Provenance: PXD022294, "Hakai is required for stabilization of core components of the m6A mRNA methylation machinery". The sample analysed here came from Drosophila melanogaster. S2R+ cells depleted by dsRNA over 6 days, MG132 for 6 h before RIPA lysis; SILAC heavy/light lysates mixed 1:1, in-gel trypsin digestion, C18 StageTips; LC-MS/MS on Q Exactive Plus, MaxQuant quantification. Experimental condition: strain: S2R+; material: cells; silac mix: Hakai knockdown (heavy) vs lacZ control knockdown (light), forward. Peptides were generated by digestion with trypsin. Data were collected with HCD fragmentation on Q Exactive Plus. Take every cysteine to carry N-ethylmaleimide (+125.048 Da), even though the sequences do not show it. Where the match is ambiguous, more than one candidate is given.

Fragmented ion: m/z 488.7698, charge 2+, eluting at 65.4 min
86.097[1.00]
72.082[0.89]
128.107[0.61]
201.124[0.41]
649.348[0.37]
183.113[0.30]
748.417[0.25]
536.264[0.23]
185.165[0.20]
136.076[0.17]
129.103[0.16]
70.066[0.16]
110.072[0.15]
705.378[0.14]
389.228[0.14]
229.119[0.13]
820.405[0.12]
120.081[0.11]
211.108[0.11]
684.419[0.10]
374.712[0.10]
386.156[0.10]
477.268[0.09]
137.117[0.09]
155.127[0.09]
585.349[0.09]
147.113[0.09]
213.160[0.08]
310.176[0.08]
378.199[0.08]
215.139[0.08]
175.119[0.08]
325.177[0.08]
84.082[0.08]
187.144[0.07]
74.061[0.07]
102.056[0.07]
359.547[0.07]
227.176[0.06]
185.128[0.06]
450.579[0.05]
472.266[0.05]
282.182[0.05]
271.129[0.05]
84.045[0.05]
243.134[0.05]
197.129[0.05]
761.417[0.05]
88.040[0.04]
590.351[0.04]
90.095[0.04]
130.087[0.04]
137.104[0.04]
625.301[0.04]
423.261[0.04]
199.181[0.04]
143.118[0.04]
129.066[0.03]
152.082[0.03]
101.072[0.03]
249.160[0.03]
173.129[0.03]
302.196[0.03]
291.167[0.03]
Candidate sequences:
* EVVLM[Oxidation]SFK[Label:13C(6)15N(2)], probability 99%
Molecular formula: C38[13C]6H73N7[15N]2O13S
Calculated monoisotopic mass: 975.5191 Da
Mass error: +6.1 ppm
Explained intensity: 57%
Bonds covered: 6 of 7
Protein match: Zinc finger protein ZPR1 (Zpr1, Q9W379)
Location: 64-71
Species: Drosophila melanogaster
Assigned peaks: 155.13 y1; 302.20 y2; 389.23 y3; 536.26 y4; 649.35 y5; 325.18 y5 2+; 748.42 y6; 374.71 y6 2+; 229.12 b2; 137.12 y1-H2O; 472.27 y4-CH4SO; 585.35 y5-CH4SO; 684.42 y6-CH4SO; 211.11 b2-H2O; 310.18 b3-H2O; 423.26 b4-H2O; 102.06 a1; 201.12 a2; 185.17 internal VL-CO; 213.16 internal VL; 72.08 imm(V); 84.05 imm(E-H2O); 86.10 imm(L/I); 120.08 imm(F)